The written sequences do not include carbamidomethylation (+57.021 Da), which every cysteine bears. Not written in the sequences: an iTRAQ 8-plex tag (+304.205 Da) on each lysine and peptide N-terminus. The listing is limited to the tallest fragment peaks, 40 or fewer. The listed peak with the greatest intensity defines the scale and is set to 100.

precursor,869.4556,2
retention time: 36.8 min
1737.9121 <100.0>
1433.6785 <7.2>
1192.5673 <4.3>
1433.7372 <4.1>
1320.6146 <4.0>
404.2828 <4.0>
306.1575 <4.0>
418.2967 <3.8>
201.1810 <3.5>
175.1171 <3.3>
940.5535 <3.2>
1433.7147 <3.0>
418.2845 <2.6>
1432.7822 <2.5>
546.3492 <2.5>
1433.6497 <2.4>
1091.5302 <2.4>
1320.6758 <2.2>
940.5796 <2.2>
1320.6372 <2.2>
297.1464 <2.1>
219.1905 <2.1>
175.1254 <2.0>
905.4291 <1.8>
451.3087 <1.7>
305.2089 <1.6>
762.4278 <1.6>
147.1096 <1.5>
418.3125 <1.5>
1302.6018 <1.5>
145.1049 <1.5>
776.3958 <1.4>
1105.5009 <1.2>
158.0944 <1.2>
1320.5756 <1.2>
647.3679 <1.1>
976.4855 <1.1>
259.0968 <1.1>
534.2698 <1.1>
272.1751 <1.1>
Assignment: LQSEAEEIVEMR, firm, 99%
Mods: only the fixed ones; Elemental formula: C66[13C]7H124N19[15N]O26S; Intensity explained: 17%; Backbone bonds with an ion: 9 of 11; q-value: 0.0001
Interpreted peaks:
| m/z | ion |
|---|---|
| 175.1171 | y1 |
| 306.1575 | y2 |
| 534.2698 | y4 |
| 776.3958 | y6 |
| 905.4291 | y7 |
| 976.4855 | y8 |
| 1105.5009 | y9 |
| 1192.5673 | y10 |
| 1320.6146 | y11 |
| 418.2967 | b1 |
| 546.3492 | b2 |
| 762.4278 | b4 |
| 158.0944 | y1-NH3 |
| 1302.6018 | y11-H2O |

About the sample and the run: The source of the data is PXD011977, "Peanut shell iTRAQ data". Source species: Arachis hypogaea. Sample conditions: run type: fraction series; material: shell; extract: high-pH reversed-phase peptide fraction; itraq channels: mixed treatment conditions. The digest was prepared with trypsin. Instrument: TripleTOF 5600.